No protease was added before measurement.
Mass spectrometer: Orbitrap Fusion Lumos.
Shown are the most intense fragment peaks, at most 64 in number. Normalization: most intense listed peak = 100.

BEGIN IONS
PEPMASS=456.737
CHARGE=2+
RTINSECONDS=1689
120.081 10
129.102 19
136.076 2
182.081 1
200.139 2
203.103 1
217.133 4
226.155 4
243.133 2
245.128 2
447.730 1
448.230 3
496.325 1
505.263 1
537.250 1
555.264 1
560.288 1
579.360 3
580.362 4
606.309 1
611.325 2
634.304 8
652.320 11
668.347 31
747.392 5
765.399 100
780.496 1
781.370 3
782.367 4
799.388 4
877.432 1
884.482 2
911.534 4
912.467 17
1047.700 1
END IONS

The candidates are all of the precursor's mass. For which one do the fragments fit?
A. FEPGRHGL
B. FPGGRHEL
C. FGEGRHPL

It's B: FPGGRHEL. Matched b and y ion counts: 2 for A, 5 for B and 2 for C.

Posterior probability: 0.99
Interpreted peaks:
611.325 y5
668.347 y6
765.399 y7
245.128 b2
781.370 b7
243.133 y2-H2O
747.392 y7-H2O
217.133 a2
447.730 prec-H2O^2
912.467 prec
505.263 int. PGGRH
634.304 int. PGGRHE
120.081 imm(F)